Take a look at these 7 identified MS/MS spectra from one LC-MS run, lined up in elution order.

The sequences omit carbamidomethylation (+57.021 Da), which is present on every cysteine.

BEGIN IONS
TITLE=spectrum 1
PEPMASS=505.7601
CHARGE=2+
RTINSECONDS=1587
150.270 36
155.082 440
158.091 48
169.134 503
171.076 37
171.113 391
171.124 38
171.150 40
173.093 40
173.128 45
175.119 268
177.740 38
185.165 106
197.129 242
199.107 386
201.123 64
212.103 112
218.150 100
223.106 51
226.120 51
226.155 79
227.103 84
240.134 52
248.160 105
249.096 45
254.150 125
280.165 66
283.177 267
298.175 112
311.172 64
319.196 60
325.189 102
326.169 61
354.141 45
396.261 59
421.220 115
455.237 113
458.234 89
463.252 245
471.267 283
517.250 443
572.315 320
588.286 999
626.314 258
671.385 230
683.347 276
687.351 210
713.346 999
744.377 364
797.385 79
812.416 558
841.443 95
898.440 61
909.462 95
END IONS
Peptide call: TPVSYGSATK, high, 99%
Modified residues: none
Neutral mass: 1009.506 Da
Fragment ions: {"171.11": "a2", "199.11": "b2", "248.16": "y2", "280.17": "b3-H2O", "298.18": "b3", "319.20": "y3", "455.24": "y9++", "463.25": "y5", "626.31": "y6", "713.35": "y7", "812.42": "y8", "909.46": "y9"}

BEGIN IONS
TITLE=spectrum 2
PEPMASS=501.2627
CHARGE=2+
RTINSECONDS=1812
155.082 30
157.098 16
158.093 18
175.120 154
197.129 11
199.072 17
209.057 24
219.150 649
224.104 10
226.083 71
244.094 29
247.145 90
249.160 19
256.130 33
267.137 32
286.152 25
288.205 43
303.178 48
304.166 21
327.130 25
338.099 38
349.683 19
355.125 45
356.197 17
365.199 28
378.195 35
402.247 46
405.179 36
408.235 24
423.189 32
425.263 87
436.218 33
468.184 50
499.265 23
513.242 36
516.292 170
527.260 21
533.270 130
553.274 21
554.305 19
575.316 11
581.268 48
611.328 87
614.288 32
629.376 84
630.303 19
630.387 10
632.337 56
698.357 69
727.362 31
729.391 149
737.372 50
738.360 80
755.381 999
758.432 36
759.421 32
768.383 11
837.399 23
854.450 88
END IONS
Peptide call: FVGSGEHIR, high, 99%
Modified residues: none
Neutral mass: 1000.511 Da
Fragment ions: {"157.10": "internal VG", "158.09": "y1-NH3", "175.12": "y1", "219.15": "a2", "247.15": "b2", "288.21": "y2", "304.17": "b3", "349.68": "y6++", "378.20": "y7++", "408.24": "y3-NH3", "425.26": "y3", "554.31": "y4", "611.33": "y5", "698.36": "y6", "737.37": "y7-H2O", "738.36": "y7-NH3", "755.38": "y7", "854.45": "y8"}

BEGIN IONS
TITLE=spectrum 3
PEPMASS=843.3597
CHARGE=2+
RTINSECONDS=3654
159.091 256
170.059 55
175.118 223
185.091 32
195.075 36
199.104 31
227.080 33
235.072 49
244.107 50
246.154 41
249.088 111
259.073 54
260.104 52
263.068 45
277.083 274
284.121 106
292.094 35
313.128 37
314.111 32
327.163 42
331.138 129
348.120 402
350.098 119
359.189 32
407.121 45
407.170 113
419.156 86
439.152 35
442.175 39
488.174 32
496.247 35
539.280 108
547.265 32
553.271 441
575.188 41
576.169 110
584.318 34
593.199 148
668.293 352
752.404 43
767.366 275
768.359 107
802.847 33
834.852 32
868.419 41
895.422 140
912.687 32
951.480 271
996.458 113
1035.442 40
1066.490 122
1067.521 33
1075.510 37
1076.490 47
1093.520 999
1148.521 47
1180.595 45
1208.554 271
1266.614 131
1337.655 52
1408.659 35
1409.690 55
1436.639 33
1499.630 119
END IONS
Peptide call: WGSM(+15.99)DPTQVDGSYAR, fairly high, 90%
Modified residues: oxidation on M4
Neutral mass: 1684.705 Da
Fragment ions: {"159.09": "imm(W)", "175.12": "y1", "235.07": "internal SM(+15.99)", "244.11": "b2", "246.15": "y2", "263.07": "internal M(+15.99)D", "292.09": "internal GSM(+15.99)", "313.13": "b3-H2O", "327.16": "internal PTQ", "331.14": "b3", "350.10": "internal SM(+15.99)D", "407.12": "internal GSM(+15.99)D", "496.25": "y4", "547.27": "y10++", "553.27": "y5", "575.19": "b5-H2O", "593.20": "b5", "668.29": "y6", "767.37": "y7", "834.85": "precursor-NH3++", "895.42": "y8", "996.46": "y9", "1075.51": "y10-H2O", "1076.49": "y10-NH3", "1093.52": "y10", "1208.55": "y11", "1499.63": "y14"}

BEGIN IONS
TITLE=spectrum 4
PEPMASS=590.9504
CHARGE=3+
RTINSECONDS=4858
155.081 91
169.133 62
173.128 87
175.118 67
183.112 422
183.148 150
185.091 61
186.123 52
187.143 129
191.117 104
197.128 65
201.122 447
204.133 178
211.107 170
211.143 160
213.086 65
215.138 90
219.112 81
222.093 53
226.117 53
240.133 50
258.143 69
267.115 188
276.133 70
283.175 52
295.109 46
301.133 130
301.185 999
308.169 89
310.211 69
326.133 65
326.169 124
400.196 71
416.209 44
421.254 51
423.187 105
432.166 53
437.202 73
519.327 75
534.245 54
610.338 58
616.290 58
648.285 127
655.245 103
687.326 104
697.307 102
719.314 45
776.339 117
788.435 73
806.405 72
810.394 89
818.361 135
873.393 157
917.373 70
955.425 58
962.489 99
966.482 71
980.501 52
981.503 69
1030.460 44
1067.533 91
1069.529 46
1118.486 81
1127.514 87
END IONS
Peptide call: EVDPLVYHMAAEDPGK, high, 99%
Modified residues: none
Neutral mass: 1769.829 Da
Fragment ions: {"186.12": "y2-H2O", "201.12": "a2", "204.13": "y2", "211.11": "b2-H2O", "283.18": "y3-H2O", "301.19": "y3", "310.21": "internal PLV", "326.13": "b3-H2O", "326.17": "internal DPL", "400.20": "internal VYH", "416.21": "y4", "423.19": "b4-H2O", "432.17": "internal YHM", "616.29": "y6", "687.33": "y7", "818.36": "y8", "955.43": "y9", "1118.49": "y10"}

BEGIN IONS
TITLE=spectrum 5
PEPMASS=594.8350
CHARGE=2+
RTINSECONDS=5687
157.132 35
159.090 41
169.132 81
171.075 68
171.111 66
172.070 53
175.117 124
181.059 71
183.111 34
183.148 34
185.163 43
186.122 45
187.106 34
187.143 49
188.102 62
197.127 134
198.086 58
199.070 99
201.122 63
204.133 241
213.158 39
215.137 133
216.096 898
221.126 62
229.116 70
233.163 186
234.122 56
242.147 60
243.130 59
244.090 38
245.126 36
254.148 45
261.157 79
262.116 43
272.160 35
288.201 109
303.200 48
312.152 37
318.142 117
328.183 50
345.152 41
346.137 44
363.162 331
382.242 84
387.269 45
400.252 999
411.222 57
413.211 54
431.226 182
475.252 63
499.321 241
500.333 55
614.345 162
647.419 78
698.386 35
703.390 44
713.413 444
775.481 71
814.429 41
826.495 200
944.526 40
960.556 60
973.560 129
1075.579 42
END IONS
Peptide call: TNFIVDVPVGK, high, 99%
Modified residues: none
Neutral mass: 1187.655 Da
Fragment ions: {"169.13": "internal VP-CO", "185.16": "internal IV-CO", "186.12": "y2-H2O", "187.11": "y2-NH3", "188.10": "a2", "197.13": "internal VP", "198.09": "b2-H2O", "199.07": "b2-NH3", "204.13": "y2", "213.16": "internal IV", "216.10": "b2", "233.16": "internal FI-CO", "234.12": "internal NF-CO", "254.15": "internal PVG", "261.16": "internal FI", "262.12": "internal NF", "303.20": "y3", "312.15": "internal DVP", "328.18": "internal IVD", "345.15": "b3-H2O", "346.14": "b3-NH3", "363.16": "b3", "382.24": "y4-H2O", "400.25": "y4", "411.22": "internal VDVP", "475.25": "internal FIVD", "499.32": "y5", "614.35": "y6", "713.41": "y7", "826.50": "y8", "973.56": "y9"}

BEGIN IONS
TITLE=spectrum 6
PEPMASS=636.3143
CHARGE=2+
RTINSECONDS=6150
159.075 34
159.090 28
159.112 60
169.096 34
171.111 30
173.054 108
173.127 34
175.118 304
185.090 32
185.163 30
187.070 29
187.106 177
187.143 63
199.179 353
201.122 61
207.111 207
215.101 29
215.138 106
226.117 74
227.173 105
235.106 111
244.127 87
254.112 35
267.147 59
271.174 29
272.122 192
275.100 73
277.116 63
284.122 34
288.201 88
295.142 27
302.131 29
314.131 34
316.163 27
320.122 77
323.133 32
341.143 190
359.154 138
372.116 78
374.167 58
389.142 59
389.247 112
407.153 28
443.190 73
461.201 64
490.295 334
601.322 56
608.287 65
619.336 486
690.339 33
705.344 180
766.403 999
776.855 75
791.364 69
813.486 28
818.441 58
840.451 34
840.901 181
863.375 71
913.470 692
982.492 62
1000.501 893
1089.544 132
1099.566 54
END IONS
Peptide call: GDVSFFETTIR, high, 99%
Modified residues: none
Neutral mass: 1270.614 Da
Fragment ions: {"159.11": "internal VS-CO", "169.10": "internal VS-H2O", "173.05": "b2", "175.12": "y1", "187.11": "internal VS", "187.14": "internal TI-CO", "207.11": "internal SF-CO", "215.10": "internal DV", "215.14": "internal TI", "235.11": "internal SF", "244.13": "a3", "254.11": "b3-H2O", "267.15": "internal FF-CO", "271.17": "y2-NH3", "272.12": "b3", "277.12": "internal FE", "284.12": "internal DVS-H2O", "288.20": "y2", "295.14": "internal FF", "302.13": "internal DVS", "341.14": "b4-H2O", "359.15": "b4", "389.25": "y3", "490.30": "y4", "601.32": "y5-H2O", "619.34": "y5", "766.40": "y6", "913.47": "y7", "982.49": "y8-H2O", "1000.50": "y8", "1099.57": "y9"}

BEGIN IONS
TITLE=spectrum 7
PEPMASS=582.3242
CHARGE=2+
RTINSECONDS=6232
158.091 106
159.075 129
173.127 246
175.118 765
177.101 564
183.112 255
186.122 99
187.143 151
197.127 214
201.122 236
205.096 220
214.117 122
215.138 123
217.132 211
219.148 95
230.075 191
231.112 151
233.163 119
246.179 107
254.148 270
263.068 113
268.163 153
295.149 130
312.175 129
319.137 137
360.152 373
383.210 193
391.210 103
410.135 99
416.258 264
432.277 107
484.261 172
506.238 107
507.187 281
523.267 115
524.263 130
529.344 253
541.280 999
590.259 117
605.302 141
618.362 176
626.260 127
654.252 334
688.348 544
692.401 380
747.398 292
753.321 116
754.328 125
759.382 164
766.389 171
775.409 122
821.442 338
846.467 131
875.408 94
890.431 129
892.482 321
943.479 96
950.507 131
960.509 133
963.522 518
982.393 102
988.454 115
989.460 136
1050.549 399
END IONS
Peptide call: ISAAEYLGALR, high, 99%
Modified residues: none
Neutral mass: 1162.634 Da
Fragment ions: {"158.09": "y1-NH3", "173.13": "a2", "175.12": "y1", "183.11": "b2-H2O", "201.12": "b2", "254.15": "b3-H2O", "416.26": "y4", "529.34": "y5", "692.40": "y6", "821.44": "y7", "892.48": "y8", "963.52": "y9", "1050.55": "y10"}

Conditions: Cleaved with trypsin. Acquisition details: instrument Q Exactive, fragmentation HCD.